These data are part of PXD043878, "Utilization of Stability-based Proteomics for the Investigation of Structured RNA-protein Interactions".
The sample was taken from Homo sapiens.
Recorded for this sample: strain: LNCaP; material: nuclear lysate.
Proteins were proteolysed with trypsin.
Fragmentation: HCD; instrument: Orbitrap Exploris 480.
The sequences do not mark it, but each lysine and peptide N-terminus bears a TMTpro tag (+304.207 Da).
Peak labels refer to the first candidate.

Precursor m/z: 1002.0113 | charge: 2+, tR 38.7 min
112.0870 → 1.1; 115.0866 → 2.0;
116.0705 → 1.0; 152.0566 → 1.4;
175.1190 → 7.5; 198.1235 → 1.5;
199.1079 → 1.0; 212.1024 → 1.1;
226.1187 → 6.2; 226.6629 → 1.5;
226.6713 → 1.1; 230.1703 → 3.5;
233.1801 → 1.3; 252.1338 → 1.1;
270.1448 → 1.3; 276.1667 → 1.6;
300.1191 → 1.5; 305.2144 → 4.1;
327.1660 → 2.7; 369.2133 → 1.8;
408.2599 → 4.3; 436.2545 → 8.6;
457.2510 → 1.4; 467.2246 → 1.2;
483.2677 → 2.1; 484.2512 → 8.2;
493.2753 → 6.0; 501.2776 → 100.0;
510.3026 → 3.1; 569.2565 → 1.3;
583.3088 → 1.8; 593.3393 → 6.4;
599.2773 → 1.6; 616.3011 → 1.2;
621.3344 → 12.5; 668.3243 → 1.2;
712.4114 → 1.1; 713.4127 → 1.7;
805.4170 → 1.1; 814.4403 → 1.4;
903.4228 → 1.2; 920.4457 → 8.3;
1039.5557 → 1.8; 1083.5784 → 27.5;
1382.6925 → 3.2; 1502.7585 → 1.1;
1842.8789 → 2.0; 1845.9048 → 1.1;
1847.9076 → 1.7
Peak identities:
y1	175.1190
y2	276.1667
y4	501.2776
y5	616.3011
y7	814.4403
y10	1083.5784
y13	1382.6925
b1	436.2545
b2	493.2753
b3	621.3344
b5	805.4170
b6	920.4457
b12	1502.7585
y4-18	483.2677
y4-17	484.2512
y5-17	599.2773
b6-17	903.4228
a1	408.2599
a3	593.3393
internal QP-28	198.1235
internal PT	199.1079
internal QP	226.1187
internal PTA-18	252.1338
internal PTA	270.1448
internal PSD	300.1191
internal PQT	327.1660
internal PTAV	369.2133
internal PSDPTA	569.2565
internal PTAVVD	583.3088
imm(R-17)	112.0870
intact tag	305.2144
Suggested sequence: MGQPSDPTAVVDPQTR, probability 99%
Modified residues: only the fixed ones; Calculated mass: 2002.0114 Da; Matched intensity: 89%; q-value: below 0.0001; Protein: Choline dehydrogenase, mitochondrial (CHDH, Q8NE62); Protein positions: 518-533; Residues whose order the peaks leave open: P4-S5, P7-A9, P13-Q14